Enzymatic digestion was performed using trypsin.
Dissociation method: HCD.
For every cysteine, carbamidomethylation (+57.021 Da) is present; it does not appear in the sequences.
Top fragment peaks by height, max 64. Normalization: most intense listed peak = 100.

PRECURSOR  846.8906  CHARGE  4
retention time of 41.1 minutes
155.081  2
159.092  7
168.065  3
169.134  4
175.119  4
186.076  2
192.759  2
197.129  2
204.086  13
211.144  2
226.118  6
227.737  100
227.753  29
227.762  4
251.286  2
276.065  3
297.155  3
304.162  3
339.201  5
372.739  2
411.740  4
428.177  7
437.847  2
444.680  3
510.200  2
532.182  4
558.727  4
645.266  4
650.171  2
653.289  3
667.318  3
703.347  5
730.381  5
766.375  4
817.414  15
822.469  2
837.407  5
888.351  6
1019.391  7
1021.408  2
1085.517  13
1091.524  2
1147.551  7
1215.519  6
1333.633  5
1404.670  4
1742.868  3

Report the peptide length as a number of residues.
Peptide length = 29 residues.

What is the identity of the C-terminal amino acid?
Arginine, i.e. R.

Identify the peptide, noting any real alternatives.
CDQQIQDMPVPQSDPQLAWGCISGLQQER, probability 99%

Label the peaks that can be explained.
175.119 = y1 | 304.162 = y2 | 730.381 = y6 | 817.414 = y7 | 1147.551 = y10 | 1333.633 = y11 | 667.318 = y11 2+ | 1404.670 = y12 | 1742.868 = y15 | 1085.517 = y19 2+ | 276.065 = b2 | 532.182 = b4 | 645.266 = b5 | 888.351 = b7 | 1019.391 = b8 | 1215.519 = b10 | 339.201 = PQL internal | 428.177 = PQSD internal | 653.289 = PQSDPQ internal | 159.092 = W immonium

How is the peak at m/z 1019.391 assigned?
Peak at m/z 1019.391, assigned b8: the first 8 residues (CDQQIQDM), charge 1+.